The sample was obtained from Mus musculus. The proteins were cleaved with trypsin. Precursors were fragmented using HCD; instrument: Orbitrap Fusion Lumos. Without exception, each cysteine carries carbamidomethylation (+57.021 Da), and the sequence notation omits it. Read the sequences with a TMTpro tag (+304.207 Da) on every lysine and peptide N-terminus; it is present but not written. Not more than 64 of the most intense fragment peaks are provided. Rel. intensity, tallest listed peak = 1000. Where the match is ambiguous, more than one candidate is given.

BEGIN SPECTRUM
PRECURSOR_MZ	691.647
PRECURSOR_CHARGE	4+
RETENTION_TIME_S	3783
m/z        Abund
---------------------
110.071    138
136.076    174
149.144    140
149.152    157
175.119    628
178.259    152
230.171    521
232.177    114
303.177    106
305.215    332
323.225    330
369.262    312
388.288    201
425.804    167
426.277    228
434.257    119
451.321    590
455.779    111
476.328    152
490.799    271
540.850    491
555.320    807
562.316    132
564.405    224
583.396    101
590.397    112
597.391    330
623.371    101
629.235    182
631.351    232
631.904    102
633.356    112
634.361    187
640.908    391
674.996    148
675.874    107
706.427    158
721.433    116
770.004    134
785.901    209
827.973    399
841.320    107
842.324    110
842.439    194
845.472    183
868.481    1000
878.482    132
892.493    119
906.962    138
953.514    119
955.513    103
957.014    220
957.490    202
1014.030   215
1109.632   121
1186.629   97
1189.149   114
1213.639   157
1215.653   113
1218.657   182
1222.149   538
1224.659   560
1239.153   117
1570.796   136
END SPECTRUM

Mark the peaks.
175.119: y1; 426.277: y4(2+); 490.799: y5(2+); 1109.632: y6; 555.320: y6(2+); 1224.659: y7; 1570.796: y10; 785.901: y10(2+); 842.439: y11(2+); 906.962: y12(2+); 957.490: y13(2+); 1014.030: y14(2+); 369.262: b1(2+); 425.804: b2(2+); 476.328: b3(2+); 540.850: b4(2+); 597.391: b5(2+); 640.908: b6(2+); 706.427: b7(2+); 827.973: b9(2+); 892.493: b10(2+); 957.014: b11(2+); 590.397: y2-NH3; 721.433: y3-NH3; 631.904: b6-H2O(2+); 305.215: whole tag

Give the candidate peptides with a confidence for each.
KLTELSMQDEELMKR
How sure: 99%

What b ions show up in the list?
b1, b2, b3, b4, b5, b6, b7, b9, b10 and b11.

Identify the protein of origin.
Mitochondrial import inner membrane translocase subunit Tim10 (Timm10, P62073), residues 68 to 82.

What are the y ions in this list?
y1, y4, y5, y6, y7, y10, y11, y12, y13 and y14.

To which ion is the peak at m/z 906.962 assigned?
You are looking at y12(2+) at m/z 906.962, which corresponds to the last 12 residues (ELSMQDEELMKR), charge 2+.